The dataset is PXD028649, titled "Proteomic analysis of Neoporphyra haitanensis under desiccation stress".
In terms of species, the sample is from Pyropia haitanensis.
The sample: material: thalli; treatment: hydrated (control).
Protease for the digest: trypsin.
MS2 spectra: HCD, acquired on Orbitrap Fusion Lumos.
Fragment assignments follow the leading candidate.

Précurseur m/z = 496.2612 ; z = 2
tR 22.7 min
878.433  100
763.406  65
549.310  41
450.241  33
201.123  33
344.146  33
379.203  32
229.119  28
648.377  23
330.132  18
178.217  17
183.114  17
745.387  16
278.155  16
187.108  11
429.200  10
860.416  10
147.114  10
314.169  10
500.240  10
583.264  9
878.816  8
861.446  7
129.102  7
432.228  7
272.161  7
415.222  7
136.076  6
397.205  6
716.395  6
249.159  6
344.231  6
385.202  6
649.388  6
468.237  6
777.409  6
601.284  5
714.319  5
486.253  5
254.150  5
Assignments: 147.114 y1; 278.155 y2; 379.203 y3; 450.241 y4; 549.310 y5; 648.377 y6; 763.406 y7; 878.433 y8; 229.119 b2; 344.146 b3; 129.102 y1-18; 432.228 y4-18; 860.416 y8-18; 201.123 a2; 254.150 internal-VAT-18; 272.161 internal-VAT; 330.132 internal-DDV; 429.200 internal-DDVV
Rank 1: IDDVVATMK [0.99]
PTMs: none
Elemental formula: C42H74N10O15S
Backbone bonds with an ion: 8 of 8
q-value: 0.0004
From protein: Uncharacterized protein (I4F81_004241, A0ACC3BUM6)
Protein positions: 138-146